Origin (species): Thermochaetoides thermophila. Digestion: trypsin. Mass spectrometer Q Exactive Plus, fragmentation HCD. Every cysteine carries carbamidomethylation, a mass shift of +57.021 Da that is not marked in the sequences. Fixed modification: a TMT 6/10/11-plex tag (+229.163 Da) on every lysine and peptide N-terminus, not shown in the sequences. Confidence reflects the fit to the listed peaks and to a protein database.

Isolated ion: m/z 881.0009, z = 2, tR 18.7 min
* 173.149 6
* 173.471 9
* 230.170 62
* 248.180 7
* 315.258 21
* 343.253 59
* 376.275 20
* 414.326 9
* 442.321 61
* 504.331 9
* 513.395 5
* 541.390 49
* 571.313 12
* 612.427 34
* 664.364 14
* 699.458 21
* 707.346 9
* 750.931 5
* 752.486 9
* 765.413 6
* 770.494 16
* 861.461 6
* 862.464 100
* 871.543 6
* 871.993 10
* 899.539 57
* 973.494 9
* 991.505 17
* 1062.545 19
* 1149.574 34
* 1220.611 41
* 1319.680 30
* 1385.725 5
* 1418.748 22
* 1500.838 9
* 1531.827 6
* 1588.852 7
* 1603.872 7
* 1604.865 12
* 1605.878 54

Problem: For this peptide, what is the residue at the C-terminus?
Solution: The residue is lysine (K).

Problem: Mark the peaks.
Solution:
y1	376.275
y2	504.331
y3	664.364
y4	765.413
y5	862.464
y6	991.505
y7	1062.545
y8	1149.574
y9	1220.611
y10	1319.680
y11	1418.748
b1	343.253
b2	442.321
b3	541.390
b4	612.427
b5	699.458
b6	770.494
b7	899.539
b11	1385.725
y6-H2O	973.494
b6-H2O	752.486
a1	315.258
a2	414.326
a3	513.395
a7	871.543
precursor-H2O^2	871.993
tag ion	230.170

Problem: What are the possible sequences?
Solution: LVVASAEPTCQK, 0.99